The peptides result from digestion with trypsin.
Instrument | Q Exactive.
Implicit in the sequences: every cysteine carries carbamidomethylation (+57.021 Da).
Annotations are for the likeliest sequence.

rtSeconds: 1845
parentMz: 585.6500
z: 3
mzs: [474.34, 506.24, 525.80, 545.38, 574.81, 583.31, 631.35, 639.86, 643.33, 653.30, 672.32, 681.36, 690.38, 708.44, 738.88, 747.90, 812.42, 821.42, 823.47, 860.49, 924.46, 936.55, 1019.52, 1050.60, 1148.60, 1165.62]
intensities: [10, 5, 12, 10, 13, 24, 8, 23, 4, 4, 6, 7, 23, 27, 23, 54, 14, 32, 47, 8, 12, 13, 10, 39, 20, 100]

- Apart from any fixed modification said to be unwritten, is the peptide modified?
  No, none.

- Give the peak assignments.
  y4 474.34 | y5 545.38 | y6 708.44 | y7 823.47 | y8 936.55 | y9 1050.60 | y9++ 525.80 | y10 1165.62 | y10++ 583.31 | y11++ 639.86 | y12++ 690.38 | y13++ 747.90 | y14++ 821.42 | y10-NH3 1148.60 | y10-NH3++ 574.81 | y11-NH3++ 631.35 | y12-H2O++ 681.36 | y13-H2O++ 738.88 | y14-H2O++ 812.42

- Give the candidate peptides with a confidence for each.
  {"LFDTIDNLDYAAKKK": 0.99}

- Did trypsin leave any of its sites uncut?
  The missed-cleavage count is 2, with no cut after K13 and K14.

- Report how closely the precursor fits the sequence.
  Referenced to the computed m/z of 585.6490, the error is +1.8 ppm.